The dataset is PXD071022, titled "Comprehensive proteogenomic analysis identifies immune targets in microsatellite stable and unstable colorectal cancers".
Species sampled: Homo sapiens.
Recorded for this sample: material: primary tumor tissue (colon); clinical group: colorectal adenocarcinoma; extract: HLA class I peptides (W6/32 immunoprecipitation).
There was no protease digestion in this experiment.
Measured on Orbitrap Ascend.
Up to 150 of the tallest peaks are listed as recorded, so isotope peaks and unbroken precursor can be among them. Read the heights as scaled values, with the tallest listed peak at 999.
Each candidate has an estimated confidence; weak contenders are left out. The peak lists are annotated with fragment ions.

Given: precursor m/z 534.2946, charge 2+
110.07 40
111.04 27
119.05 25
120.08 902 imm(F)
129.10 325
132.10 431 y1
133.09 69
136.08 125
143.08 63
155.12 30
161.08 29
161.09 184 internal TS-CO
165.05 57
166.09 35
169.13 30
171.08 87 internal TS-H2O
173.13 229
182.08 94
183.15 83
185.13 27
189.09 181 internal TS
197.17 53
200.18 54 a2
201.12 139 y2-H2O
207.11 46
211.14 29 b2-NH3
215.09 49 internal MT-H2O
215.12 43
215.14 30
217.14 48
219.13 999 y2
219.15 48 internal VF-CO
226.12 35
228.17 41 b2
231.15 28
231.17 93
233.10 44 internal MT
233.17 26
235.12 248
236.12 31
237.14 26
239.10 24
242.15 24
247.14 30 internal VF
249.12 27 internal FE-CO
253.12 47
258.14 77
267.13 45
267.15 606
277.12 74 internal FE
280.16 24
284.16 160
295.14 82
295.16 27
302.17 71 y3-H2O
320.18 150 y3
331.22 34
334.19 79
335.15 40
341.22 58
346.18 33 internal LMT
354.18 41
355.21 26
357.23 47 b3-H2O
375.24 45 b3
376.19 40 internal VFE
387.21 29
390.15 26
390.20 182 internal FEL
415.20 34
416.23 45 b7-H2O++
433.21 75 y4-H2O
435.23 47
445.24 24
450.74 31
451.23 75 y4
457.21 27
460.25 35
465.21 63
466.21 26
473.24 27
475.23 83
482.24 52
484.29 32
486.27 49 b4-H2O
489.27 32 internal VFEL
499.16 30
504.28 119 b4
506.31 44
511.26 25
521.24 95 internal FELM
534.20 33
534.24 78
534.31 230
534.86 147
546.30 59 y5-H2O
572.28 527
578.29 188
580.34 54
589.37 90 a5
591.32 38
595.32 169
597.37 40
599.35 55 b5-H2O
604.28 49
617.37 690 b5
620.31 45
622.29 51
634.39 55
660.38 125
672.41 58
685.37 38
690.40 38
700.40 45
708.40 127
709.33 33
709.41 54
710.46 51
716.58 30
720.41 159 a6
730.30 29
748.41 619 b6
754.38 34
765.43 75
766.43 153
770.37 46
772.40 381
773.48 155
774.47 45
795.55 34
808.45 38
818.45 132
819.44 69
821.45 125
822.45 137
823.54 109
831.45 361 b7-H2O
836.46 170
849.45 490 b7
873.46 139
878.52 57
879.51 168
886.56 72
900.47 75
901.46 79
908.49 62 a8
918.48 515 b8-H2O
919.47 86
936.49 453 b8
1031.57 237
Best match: KVFELMTSL
Estimated confidence: 0.99
Mass error: +1.3 ppm | Matched intensity: 47% | Bond coverage: 7 of 8 | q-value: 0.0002 | From protein: Proteasome activator complex subunit 1 (PSME1, Q06323) | Location: 155-163 | Precursor neutral mass: 1066.575 Da | Order taken from the database: K1-V2
Likely co-fragmented peptide: FFSLPHVGY, 2+, precursor 533.77. Ions: y1 182.08, y2 239.10, b2 295.14, y4 475.23, y5 572.28, y6 685.37, y7 772.40, y8 919.47